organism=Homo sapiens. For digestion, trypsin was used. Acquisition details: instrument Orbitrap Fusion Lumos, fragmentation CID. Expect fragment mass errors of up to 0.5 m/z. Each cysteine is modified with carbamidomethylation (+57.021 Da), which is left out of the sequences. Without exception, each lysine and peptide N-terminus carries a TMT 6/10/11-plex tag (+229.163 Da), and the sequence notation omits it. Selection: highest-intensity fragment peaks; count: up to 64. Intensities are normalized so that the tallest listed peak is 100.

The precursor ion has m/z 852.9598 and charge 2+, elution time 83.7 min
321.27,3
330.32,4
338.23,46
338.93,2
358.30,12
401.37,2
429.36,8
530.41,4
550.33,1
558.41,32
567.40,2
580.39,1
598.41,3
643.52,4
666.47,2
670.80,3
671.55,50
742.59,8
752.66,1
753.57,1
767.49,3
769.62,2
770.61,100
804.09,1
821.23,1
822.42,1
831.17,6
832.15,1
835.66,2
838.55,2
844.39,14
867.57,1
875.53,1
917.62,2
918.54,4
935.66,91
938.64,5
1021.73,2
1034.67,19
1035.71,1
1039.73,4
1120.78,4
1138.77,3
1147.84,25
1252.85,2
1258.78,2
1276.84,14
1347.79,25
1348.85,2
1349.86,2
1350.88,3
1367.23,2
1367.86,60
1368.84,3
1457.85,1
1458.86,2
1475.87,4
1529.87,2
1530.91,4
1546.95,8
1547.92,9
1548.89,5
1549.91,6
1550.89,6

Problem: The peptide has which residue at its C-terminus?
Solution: Arginine, i.e. R.

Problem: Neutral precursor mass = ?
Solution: First m/z − 1.00728, then × 2: 1703.905 Da.

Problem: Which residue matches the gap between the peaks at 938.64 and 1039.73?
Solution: The peaks are 101.09 apart, matching threonine (T) with residue mass 101.05.

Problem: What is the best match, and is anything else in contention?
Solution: {"QAELVPATVNDYR": "confident, 99%"}

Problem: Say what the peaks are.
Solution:
b5 770.61
y8 935.66
b11 1367.86
b4 671.55
y2 338.23
b3 558.41
y10 1147.84
y12 1347.79
y9 1034.67
prec-H2O++ 844.39
y11 1276.84
b1 358.30
b2 429.36
a5 742.59
b7 938.64
b12 1530.91
y8-NH3 918.54
b9-H2O 1120.78
a3 530.41
a1 330.32
b8 1039.73
a4 643.52
b11-NH3 1350.88
b9 1138.77
y6 767.49
y2-NH3 321.27
b11 isotope 1368.84
y5 666.47
y8-H2O 917.62
y11-H2O 1258.78
b11-H2O 1349.86
a2 401.37
b8-H2O 1021.73
b10 1252.85
y4 567.40
y12 isotope 1348.85
b5-NH3 753.57
b6 867.57
y9 isotope 1035.71